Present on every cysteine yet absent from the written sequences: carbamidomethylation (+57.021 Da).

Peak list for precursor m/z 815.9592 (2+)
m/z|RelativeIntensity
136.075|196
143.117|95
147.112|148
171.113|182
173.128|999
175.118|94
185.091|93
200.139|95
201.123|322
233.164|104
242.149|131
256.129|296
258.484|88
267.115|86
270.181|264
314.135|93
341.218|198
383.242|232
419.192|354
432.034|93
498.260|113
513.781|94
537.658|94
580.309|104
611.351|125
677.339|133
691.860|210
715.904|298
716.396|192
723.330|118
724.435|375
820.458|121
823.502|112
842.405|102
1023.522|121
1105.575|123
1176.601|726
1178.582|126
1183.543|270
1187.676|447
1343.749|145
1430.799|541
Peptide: TVSGVN[-17.0265]GPLVILDHVK
Confidence in the match: fair, 70%
Other possibilities: -
Peak labels:
mz,ion
147.11,y1
383.24,y3
498.26,y4
611.35,y5
724.44,y6
823.50,y7
1187.68,y11
1430.80,y14
715.90,y14²⁺
201.12,b2
173.13,a2

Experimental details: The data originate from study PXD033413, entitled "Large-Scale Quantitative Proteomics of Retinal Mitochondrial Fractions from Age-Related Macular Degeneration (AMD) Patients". This sample is of Homo sapiens origin. Recorded for this sample: material: retinal pigment epithelium, organelle-enriched fraction; clinical group: early AMD (Minnesota Grading System stage 2). Proteolysis: trypsin. Instrument | Orbitrap Fusion Lumos.